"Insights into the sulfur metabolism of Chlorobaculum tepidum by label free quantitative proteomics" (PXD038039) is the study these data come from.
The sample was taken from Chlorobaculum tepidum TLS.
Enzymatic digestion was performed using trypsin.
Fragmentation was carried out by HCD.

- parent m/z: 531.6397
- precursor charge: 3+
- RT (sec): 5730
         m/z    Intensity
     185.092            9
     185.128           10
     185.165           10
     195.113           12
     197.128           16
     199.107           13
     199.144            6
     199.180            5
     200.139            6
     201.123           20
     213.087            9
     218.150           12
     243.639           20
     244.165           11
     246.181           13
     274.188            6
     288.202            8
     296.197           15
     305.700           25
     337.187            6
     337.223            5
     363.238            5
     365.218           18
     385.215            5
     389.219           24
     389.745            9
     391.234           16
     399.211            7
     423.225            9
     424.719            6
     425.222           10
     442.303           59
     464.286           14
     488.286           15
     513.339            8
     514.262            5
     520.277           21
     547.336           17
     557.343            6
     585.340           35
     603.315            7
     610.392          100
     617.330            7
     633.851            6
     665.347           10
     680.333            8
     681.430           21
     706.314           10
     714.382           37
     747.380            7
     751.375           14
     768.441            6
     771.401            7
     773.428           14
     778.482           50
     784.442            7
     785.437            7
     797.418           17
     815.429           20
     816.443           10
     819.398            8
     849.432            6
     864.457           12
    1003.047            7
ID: PPPPPVETPAPAPVVK (prob. 99%)
Elemental formula: C76H121N17O20
Mass error: -0.1 ppm
Explained intensity: 64%
Cleavages seen: 10 of 15
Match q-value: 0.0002
Taxon: Chlorobaculum tepidum
Observed mass: 1591.897 Da
Order not shown by the fragments: P5-V6, P13-V14, V15-K16
Peak identities: 246.18 -> y(2), 442.30 -> y(4), 513.34 -> y(5), 610.39 -> y(6), 305.70 -> y(6)^2, 681.43 -> y(7), 778.48 -> y(8), 389.75 -> y(8)^2, 195.11 -> b(2), 389.22 -> b(4), 585.34 -> b(6), 714.38 -> b(7), 815.43 -> b(8), 797.42 -> b(8)-H2O, 557.34 -> a(6), 197.13 -> internal PV, 199.11 -> internal TP, 199.14 -> internal VV, 296.20 -> internal PVV, 337.19 -> internal PAPA, 365.22 -> internal PAPV, 391.23 -> internal PPPV, 423.23 -> internal PPVE, 464.29 -> internal PAPVV, 488.29 -> internal PPPPV, 520.28 -> internal PPPVE, 617.33 -> internal PPPPVE